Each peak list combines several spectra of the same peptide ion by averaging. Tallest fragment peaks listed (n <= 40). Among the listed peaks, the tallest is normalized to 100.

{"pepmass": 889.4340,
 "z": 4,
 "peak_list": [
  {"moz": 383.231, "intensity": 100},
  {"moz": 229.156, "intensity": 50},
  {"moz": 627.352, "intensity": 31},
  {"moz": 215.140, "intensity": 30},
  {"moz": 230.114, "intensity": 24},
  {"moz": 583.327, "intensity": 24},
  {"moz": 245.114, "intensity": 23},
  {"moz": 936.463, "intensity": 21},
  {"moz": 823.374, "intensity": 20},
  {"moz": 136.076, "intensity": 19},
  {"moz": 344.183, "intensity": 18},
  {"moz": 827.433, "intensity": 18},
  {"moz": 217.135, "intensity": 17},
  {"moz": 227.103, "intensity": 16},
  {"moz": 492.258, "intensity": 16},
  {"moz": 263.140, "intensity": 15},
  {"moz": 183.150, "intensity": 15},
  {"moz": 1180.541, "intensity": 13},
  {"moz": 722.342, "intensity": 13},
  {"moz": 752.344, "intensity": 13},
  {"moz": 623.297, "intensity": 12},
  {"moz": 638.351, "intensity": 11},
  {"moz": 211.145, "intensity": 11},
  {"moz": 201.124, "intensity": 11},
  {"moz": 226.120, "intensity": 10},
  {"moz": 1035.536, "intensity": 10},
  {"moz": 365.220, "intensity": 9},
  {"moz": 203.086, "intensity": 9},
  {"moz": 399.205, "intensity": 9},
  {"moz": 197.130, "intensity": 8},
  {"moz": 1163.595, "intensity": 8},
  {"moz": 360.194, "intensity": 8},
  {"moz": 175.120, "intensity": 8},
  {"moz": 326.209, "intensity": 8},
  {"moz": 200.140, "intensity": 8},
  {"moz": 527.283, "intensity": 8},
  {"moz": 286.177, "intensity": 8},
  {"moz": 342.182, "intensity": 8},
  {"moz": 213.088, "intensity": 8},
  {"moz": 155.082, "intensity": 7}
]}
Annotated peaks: 175.120 -> y1 +R, 492.258 -> y4 +PGY, 623.297 -> y5 +M, 752.344 -> y6 +E, 823.374 -> y7 +A, 936.463 -> y8 +L, 1035.536 -> y9 +V, 1163.595 -> y10 +Q, 286.177 -> a3, 342.182 -> internal ANVG, 399.205 -> internal NANV, 136.076 -> immonium Y
Peptide call: LAEN[Deamidated]QLLLDDSYNANVGSMTAAVQVLAEMPGYR
How sure: doubtful, 30%
Next best: LAENQLLLDDSYNAN[Deamidated]VGSMTAAVQVLAEMPGYR (doubtful, 30%); LAENQLLLDDSYN[Deamidated]ANVGSMTAAVQVLAEMPGYR (doubtful, 30%)
Positional isomers that this scan does not fully resolve.
Protein: UDP-N-acetylmuramoyl-tripeptide--D-alanyl-D-alanine ligase (murF, P11880); Protein positions: 322-354; Species: Escherichia coli

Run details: Source organism: Escherichia coli. Frag. method: HCD.